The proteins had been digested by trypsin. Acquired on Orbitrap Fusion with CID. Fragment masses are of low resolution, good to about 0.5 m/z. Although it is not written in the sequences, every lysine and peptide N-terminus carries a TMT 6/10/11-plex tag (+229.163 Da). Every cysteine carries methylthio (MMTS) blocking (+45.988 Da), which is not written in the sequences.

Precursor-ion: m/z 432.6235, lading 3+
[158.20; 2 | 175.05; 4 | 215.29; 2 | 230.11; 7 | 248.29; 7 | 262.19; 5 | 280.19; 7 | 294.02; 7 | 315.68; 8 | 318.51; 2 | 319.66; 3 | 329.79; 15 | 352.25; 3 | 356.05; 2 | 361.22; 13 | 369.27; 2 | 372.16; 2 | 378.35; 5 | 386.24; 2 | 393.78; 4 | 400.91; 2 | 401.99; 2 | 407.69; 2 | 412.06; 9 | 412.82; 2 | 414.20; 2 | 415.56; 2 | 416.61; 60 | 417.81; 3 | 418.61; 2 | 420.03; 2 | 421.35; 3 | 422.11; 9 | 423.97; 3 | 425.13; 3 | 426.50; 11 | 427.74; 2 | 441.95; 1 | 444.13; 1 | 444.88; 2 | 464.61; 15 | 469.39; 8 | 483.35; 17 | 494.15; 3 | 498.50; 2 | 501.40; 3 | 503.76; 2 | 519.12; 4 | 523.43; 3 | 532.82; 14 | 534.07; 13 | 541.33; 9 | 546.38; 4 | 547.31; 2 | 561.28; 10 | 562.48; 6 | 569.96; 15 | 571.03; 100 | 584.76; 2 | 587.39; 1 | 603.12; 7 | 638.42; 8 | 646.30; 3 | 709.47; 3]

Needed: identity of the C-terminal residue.
R, arginine.

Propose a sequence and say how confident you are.
KAPPLVGR (0.99)

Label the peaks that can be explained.
y1 175.05
y6++ 319.66
b2++ 329.79
b5++ 483.35
b6++ 532.82
y5 541.33
b7++ 561.28
y6 638.42
y7 709.47

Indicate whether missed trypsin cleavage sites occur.
1 missed: after K1.